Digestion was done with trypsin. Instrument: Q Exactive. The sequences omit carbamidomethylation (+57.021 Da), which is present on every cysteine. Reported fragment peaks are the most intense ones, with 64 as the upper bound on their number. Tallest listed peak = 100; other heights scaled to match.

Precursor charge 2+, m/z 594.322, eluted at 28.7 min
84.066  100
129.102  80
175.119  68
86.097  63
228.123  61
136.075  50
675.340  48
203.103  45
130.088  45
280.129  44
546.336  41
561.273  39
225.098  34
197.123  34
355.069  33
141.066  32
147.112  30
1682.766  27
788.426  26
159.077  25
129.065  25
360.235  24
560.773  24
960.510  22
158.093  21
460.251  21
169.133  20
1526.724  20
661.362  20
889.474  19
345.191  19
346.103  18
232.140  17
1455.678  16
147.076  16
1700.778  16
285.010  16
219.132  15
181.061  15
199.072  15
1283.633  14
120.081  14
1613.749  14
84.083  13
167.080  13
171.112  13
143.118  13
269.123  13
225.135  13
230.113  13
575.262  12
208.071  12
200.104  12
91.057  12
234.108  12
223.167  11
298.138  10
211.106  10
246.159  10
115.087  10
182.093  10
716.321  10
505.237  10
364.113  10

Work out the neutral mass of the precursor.
Result 1186.629 Da; calc: (m/z − 1.00728) × 2.

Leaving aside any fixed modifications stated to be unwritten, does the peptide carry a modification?
No modifications to list.

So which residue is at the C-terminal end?
Arginine, written R.

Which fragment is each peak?
86.097 L/I immonium | 158.093 y1-NH3 | 175.119 y1 | 211.106 b2-NH3 | 345.191 y3-H2O | 460.251 y4 | 675.340 y6 | 788.426 y7 | 889.474 y8 | 960.510 y9

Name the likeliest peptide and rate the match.
LNATISQPTSR
Confidence: almost certain, 99%

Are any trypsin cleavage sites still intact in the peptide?
There are none.